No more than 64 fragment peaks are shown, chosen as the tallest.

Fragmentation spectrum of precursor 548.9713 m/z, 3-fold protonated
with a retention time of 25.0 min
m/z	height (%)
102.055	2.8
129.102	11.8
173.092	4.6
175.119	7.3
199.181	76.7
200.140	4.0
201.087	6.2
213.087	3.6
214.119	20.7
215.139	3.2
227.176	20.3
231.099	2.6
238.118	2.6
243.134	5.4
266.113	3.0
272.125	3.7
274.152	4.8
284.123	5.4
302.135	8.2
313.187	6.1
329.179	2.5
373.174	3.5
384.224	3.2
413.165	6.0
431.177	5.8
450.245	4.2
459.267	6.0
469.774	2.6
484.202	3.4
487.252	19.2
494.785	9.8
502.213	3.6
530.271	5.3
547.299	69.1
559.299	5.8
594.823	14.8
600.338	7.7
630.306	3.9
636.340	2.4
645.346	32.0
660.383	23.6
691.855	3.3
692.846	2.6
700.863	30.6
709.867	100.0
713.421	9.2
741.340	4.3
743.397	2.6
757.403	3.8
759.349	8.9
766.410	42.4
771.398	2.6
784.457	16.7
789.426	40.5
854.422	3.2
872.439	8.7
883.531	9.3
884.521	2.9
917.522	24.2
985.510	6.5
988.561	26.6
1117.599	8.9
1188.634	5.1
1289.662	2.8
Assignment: IIETAEAKEIPFQR
Probability: 99%
Calculated monoisotopic mass: 1643.8883 Da
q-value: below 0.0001
From protein: Cellulase (Celly_0304, F0RHN0)
Position in protein: 280-293
Species: Cellulophaga lytica
Stretches of unproven order: F12-Q13
Matched peaks: {"immonium E": 102.055, "internal-TA": 173.092, "y1": 175.119, "a2": 199.181, "internal-AK": 200.140, "internal-AE": 201.087, "internal-ET-H2O": 213.087, "internal-IE-CO": 215.139, "b2": 227.176, "internal-ET": 231.099, "internal-IE": 243.134, "internal-AEA": 272.125, "y4(2+)": 274.152, "internal-ETA-H2O": 284.123, "internal-ETA": 302.135, "internal-TAEA": 373.174, "internal-ETAE": 431.177, "y3": 450.245, "y7(2+)": 459.267, "y8(2+)": 494.785, "y4-NH3": 530.271, "y4": 547.299, "y9(2+)": 559.299, "y10(2+)": 594.823, "y11-H2O(2+)": 636.340, "y11(2+)": 645.346, "y5": 660.383, "y12-H2O(2+)": 700.863, "y12(2+)": 709.867, "y13-H2O(2+)": 757.403, "y13(2+)": 766.410, "y6": 789.426, "y7": 917.522, "b9": 985.510, "y8": 988.561, "y9": 1117.599, "y10": 1188.634}
Probably co-isolated: VNVAILPNEK (2+, m/z 548.82): b2 214.119, b3 313.187, b4 384.224, y4 487.252, y5 600.338, y6 713.421, y7 784.457

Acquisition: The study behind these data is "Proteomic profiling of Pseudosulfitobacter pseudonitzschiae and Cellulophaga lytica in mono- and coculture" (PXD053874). Organisms in this study: Cellulophaga lytica and Pseudosulfitobacter pseudonitzschiae. Digestion was done with trypsin. The instrument was Orbitrap Exploris 480, and the fragmentation method was HCD.